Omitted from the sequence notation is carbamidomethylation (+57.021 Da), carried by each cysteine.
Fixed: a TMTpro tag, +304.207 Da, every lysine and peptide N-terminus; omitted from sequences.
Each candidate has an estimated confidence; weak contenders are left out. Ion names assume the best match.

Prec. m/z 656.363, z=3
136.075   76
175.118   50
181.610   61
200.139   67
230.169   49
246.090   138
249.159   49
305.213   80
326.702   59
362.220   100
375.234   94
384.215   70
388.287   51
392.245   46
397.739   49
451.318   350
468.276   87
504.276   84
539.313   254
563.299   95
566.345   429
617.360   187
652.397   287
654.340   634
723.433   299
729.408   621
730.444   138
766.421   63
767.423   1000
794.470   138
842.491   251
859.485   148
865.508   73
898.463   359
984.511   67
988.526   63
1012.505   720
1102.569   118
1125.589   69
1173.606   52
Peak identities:
  175.118 y1 +R
  375.234 y3 +SI
  504.276 y4 +E
  617.360 y5 +L
  730.444 y6 +I
  859.485 y7 +E
  988.526 y8 +E
  1102.569 y9 +N
  1173.606 y10 +A
  392.245 b1 +S
  539.313 b2 +F
  652.397 b3 +L
  723.433 b4 +A
  794.470 b5 +A
  865.508 b6 +A
  305.213 cleaved tag
Peptide: SFLAAANEEILESIR
Conf.: near certain
Molecular formula: C81[13C]7H144N20[15N]2O28
Explained intensity: 28%
Cleavages seen: 13 of 14
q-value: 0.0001
From protein: Nucleosome-remodeling factor subunit BPTF (BPTF, Q12830)

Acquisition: This sample is of Homo sapiens origin. Recorded for this sample: material: Merkel cell carcinoma cells. Enzyme used for proteolysis: trypsin. Run on Orbitrap Eclipse, fragmented with HCD.